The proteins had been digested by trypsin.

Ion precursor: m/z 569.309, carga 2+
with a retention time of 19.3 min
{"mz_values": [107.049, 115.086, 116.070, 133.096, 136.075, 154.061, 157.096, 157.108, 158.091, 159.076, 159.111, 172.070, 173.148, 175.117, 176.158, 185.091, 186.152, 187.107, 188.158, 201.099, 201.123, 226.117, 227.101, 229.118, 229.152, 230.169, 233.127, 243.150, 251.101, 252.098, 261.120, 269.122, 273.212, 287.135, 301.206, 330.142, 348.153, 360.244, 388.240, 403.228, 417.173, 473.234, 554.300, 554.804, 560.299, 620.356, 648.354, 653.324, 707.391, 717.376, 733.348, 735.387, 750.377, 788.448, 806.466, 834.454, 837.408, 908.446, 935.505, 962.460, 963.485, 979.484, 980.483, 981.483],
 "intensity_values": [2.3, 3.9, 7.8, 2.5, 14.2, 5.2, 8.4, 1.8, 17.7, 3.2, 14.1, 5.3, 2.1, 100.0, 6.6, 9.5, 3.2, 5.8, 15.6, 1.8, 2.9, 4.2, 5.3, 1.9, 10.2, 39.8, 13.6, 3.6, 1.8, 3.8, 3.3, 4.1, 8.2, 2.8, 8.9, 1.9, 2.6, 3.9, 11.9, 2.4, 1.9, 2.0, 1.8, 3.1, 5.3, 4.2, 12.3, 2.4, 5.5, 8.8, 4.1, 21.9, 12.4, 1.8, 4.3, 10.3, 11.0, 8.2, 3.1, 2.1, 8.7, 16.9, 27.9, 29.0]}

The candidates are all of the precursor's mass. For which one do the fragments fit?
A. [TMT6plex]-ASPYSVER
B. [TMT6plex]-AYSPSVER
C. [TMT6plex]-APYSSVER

Best fit: A
Series b and y, matched ions: 10 for A, 8 for B and 8 for C.

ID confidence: firm
Annotated peaks:
y1 175.117
y3 403.228
y5 653.324
y6 750.377
y7 837.408
b1 301.206
b2 388.240
b4 648.354
b5 735.387
b6 834.454
y1-H2O 157.108
y1-NH3 158.091
y2-NH3 287.135
y4-NH3 473.234
y6-NH3 733.348
b5-H2O 717.376
a1 273.212
a2 360.244
a4 620.356
a5 707.391
prec-H2O++ 560.299
internal SP-CO 157.096
internal SV-CO 159.111
internal SP 185.091
internal SV 187.107
internal VE-CO 201.123
internal VE 229.118
internal PY-CO 233.127
internal YS 251.101
internal PY 261.120
internal SPY-H2O 330.142
internal SPY 348.153
imm. Y 136.075
cleaved tag 230.169